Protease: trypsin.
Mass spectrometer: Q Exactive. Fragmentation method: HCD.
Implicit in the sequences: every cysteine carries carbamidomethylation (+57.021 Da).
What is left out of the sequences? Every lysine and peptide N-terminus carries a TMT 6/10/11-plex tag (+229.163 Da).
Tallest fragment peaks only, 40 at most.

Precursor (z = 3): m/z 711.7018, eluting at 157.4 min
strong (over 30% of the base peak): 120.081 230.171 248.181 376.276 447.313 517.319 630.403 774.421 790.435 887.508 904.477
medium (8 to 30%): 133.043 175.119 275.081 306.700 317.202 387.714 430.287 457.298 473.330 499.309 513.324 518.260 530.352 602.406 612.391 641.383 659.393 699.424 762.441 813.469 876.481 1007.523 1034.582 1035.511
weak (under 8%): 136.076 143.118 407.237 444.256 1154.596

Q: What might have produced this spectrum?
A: SLSLCNMFLDEM[Oxidation]AK, 90%

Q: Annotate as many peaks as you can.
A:
ion	m/z
imm F	120.081
imm C(cam)	133.043
cleaved tag	230.171
int CN	275.081
b1	317.202
y1	376.276
b2	430.287
y2	447.313
b3-H2O	499.309
b3	517.319
y3-CH4SO	530.352
a4	602.406
b4-H2O	612.391
b4	630.403
y4-CH4SO	659.393
a5	762.441
y5-CH4SO	774.421
b5	790.435
a6	876.481
y6-CH4SO	887.508
b6	904.477
a7	1007.523
b7	1035.511